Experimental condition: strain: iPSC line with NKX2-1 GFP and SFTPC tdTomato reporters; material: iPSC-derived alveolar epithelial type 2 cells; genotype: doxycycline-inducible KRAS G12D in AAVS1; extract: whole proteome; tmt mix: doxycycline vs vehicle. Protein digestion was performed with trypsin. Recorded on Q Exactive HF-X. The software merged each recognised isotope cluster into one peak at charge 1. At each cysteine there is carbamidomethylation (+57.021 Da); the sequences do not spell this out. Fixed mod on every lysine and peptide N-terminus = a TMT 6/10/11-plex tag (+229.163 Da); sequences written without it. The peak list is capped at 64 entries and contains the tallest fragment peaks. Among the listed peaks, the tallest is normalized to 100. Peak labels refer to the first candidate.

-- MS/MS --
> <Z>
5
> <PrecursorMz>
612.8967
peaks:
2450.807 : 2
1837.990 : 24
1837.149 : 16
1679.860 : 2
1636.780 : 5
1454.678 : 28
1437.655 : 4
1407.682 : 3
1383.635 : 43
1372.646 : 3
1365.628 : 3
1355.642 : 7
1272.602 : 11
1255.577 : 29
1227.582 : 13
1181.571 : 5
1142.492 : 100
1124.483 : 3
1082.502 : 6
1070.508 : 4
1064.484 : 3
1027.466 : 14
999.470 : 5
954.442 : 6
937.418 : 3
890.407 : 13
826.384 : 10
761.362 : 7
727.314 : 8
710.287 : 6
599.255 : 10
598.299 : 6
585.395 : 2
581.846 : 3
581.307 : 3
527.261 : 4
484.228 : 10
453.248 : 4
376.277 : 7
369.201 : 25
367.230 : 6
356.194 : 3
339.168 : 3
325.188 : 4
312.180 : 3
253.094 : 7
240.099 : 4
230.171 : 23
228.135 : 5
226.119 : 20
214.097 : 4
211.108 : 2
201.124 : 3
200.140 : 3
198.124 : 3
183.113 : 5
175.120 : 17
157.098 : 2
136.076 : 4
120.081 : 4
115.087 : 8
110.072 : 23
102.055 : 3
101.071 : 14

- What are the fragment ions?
  101.071 = immonium Q | 102.055 = immonium E | 110.072 = immonium H | 136.076 = immonium Y | 175.120 = y1 | 183.113 = LS-18 internal | 198.124 = PQ-28 internal | 200.140 = QV-28 internal | 201.124 = LS internal | 226.119 = PQ internal | 228.135 = QV internal | 230.171 = whole tag | 253.094 = HD internal | 312.180 = y2 | 325.188 = PQV internal | 356.194 = QVQ internal | 367.230 = b1 | 369.201 = y3 | 453.248 = PQVQ internal | 484.228 = y4 | 527.261 = b2 | 581.307 = PQVQQ internal | 598.299 = b3 | 599.255 = y5 | 710.287 = y6-17 | 727.314 = y6 | 761.362 = b4 | 826.384 = y7 | 890.407 = b5 | 937.418 = y8-17 | 954.442 = y8 | 999.470 = a6 | 1027.466 = b6 | 1064.484 = y9-18 | 1082.502 = y9 | 1124.483 = b7-18 | 1142.492 = b7 | 1181.571 = y10 | 1227.582 = a8 | 1255.577 = b8 | 1355.642 = a9 | 1365.628 = b9-18 | 1383.635 = b9 | 1437.655 = b10-17 | 1454.678 = b10 | 1636.780 = b12-18

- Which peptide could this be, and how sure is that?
  HCAYEHDIQALSPQVQQVQDDGHR (prob. 99%)

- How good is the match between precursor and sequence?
  Error 0.0 ppm vs. calculated m/z 612.8967.